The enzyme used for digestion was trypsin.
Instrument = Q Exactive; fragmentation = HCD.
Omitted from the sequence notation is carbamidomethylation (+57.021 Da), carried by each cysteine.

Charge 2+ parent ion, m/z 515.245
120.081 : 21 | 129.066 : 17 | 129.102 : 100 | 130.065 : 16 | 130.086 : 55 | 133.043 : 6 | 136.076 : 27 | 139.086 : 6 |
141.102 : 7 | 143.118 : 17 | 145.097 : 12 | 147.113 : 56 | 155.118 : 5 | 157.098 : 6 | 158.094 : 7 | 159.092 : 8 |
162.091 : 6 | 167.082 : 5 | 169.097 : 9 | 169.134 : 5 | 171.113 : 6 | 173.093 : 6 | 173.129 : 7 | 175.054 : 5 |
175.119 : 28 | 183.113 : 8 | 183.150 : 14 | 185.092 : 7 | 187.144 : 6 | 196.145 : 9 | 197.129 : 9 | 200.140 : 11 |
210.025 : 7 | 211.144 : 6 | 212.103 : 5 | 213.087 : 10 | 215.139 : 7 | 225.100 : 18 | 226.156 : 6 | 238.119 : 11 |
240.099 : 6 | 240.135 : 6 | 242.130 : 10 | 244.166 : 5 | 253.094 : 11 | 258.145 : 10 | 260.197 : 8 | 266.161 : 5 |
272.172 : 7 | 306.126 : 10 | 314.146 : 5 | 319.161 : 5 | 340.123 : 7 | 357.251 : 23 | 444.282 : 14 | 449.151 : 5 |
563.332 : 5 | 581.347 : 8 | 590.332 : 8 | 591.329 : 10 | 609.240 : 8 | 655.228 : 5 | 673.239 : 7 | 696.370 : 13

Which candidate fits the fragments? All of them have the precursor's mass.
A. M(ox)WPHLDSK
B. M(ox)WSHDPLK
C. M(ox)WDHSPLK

Answer: C
Matches among the b and y ions: 2 for A, 5 for B and 8 for C.

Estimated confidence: secure
Annotation:
* 129.102 = y(1)-H2O
* 130.086 = y(1)-NH3
* 147.113 = y(1)
* 159.092 = Imm-W
* 260.197 = y(2)
* 306.126 = a(2)
* 340.123 = DHS internal
* 357.251 = y(3)
* 444.282 = y(4)
* 449.151 = b(3)
* 563.332 = y(5)-H2O
* 581.347 = y(5)
* 609.240 = b(5)-CH4SO
* 655.228 = b(5)-H2O
* 673.239 = b(5)
* 696.370 = y(6)